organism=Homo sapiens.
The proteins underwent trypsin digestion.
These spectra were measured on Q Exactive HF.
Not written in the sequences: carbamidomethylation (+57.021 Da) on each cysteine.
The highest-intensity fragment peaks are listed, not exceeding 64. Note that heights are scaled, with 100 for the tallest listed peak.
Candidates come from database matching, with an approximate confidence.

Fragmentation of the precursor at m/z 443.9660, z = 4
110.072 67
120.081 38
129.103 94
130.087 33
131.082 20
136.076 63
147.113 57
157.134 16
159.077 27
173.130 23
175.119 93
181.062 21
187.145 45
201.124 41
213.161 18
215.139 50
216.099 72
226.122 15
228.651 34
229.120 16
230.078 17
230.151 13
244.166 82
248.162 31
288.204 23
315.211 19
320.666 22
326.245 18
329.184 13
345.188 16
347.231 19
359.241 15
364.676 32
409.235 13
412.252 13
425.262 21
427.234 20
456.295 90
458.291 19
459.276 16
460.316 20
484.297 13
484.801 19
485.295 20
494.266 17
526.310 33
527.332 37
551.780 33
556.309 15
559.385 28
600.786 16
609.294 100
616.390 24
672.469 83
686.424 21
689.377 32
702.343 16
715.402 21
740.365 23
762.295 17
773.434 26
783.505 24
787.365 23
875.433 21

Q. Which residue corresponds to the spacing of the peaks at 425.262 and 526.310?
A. The residue mass of threonine (T) is 101.048, which matches the gap of 101.048.

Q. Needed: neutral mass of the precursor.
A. M = (m/z − 1.00728) × 4 = 1771.835 Da.

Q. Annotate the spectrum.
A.
175.12,y1
288.20,y2
425.26,y3
526.31,y4
689.38,y5
345.19,y5++
875.43,y7
159.08,b2
131.08,a2
230.15,a3
110.07,immonium H
136.08,immonium Y

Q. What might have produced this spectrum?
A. ASVHCLETGEYTHIR, 0.99

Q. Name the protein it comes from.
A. THO complex subunit 2 (THOC2, Q8NI27), residues 1107 to 1121.